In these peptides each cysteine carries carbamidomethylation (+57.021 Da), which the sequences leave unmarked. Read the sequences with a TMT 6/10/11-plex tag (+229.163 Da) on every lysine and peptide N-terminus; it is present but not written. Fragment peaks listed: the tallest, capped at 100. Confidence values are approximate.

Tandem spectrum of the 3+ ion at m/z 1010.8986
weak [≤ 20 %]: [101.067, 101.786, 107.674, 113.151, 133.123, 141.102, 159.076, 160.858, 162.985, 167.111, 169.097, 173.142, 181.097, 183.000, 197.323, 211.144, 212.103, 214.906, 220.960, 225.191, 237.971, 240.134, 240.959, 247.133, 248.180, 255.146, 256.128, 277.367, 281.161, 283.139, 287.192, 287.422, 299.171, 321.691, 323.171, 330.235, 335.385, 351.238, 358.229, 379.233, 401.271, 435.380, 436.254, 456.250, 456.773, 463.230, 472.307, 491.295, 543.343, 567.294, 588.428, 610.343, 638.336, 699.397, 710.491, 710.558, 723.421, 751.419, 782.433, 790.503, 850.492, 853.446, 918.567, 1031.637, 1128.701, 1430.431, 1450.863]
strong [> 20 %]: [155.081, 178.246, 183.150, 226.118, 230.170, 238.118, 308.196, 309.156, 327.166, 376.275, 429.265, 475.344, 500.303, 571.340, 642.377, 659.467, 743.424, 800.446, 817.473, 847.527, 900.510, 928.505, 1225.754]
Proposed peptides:
  GAAAAATGQPGTAPAGTPGAPPLAGMAIVK [99%]
Modified residues: only the fixed ones | Calculated monoisotopic mass: 3029.6738 Da | Explained intensity: 70% | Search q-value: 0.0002 | Source protein: Transcription intermediary factor 1-beta (TRIM28, Q13263) | Location: 525-554 | Measured neutral mass: 3029.674 Da
Assigned peaks:
y1	376.275
y2	475.344
y3	588.428
y4	659.467
y4^2	330.235
y5	790.503
y6	847.527
y7	918.567
y9	1128.701
y10	1225.754
y13	1450.863
b1	287.192
b2	358.229
b3	429.265
b4	500.303
b5	571.340
b6	642.377
b7	743.424
b8	800.446
b9	928.505
b8-18	782.433
a3	401.271
a4	472.307
a5	543.343
a9	900.510
internal AP-28	141.102
internal PG	155.081
internal TG	159.076
internal AP	169.097
internal PL-28	183.150
internal PL	211.144
internal QP	226.118
internal PGT-18	238.118
internal APA	240.134
internal PGT	256.128
internal GQP	283.139
internal PPL	308.196
internal PGAP	323.171
internal PGTA	327.166
internal APPL	379.233
internal PPLAG	436.254
internal PPLAGM	567.294
tag ion	230.170

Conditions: Sample origin: Homo sapiens. Proteins were digested with trypsin. Acquisition instrument: Q Exactive.